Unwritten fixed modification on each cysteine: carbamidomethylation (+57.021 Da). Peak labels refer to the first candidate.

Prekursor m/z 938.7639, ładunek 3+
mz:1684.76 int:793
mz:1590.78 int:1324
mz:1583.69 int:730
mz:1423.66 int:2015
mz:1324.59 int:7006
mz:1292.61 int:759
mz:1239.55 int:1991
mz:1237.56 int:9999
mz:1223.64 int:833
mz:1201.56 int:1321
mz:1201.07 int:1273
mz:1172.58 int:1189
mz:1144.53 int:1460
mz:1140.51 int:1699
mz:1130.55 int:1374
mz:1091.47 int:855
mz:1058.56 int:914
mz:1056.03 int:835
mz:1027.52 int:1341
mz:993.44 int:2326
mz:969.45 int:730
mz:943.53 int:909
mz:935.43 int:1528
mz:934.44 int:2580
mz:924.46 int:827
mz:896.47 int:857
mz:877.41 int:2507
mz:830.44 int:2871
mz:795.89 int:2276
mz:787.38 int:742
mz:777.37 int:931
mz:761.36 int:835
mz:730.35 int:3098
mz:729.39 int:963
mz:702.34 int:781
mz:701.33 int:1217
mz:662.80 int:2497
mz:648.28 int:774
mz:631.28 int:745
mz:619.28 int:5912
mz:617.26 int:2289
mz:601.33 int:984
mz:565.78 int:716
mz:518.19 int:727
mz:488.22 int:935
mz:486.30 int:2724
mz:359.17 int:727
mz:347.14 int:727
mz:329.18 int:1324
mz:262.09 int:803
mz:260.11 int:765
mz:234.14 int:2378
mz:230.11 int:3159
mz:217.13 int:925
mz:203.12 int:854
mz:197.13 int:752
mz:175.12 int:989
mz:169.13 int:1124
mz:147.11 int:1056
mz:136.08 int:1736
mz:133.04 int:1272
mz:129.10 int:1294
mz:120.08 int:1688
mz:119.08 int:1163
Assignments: [(147.11, "y1"), (234.14, "y2"), (777.37, "y7"), (993.44, "y9"), (1140.51, "y10"), (1237.56, "y11"), (619.28, "y11²⁺"), (1324.59, "y12"), (662.80, "y12²⁺"), (1423.66, "y13"), (1583.69, "y14"), (1684.76, "y15"), (969.45, "y18²⁺"), (1292.61, "y23²⁺"), (359.17, "b3"), (488.22, "b4"), (617.26, "b5"), (730.35, "b6"), (877.41, "b7"), (934.44, "b8"), (1130.55, "b10"), (129.10, "y1-H2O"), (203.12, "a2"), (169.13, "internal-PV-CO"), (197.13, "internal-PV"), (260.11, "internal-MQ"), (262.09, "internal-TC"), (347.14, "internal-CVS"), (518.19, "internal-MQEE"), (120.08, "immonium F"), (133.04, "immonium C(cam)")]
Best hit: VMQEEIFGPVTCVSPFDTEDEAVSK
P(correct): 99%
Calculated monoisotopic mass: 2813.2776 Da | Mass error: -2.7 ppm | Order not fixed by the main ion series: V1-M2, P9-V10, D17-T18, E19-V23

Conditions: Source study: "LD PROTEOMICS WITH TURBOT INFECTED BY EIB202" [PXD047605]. The biological material was derived from Scophthalmus maximus. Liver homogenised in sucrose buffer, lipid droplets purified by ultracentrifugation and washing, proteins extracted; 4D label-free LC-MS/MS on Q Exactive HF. Conditions of this sample: material: liver lipid droplets; time: 48 hours post-injection; treatment: PBS injection (control). Digested with trypsin. Instrument: Q Exactive HF (fragmentation by HCD).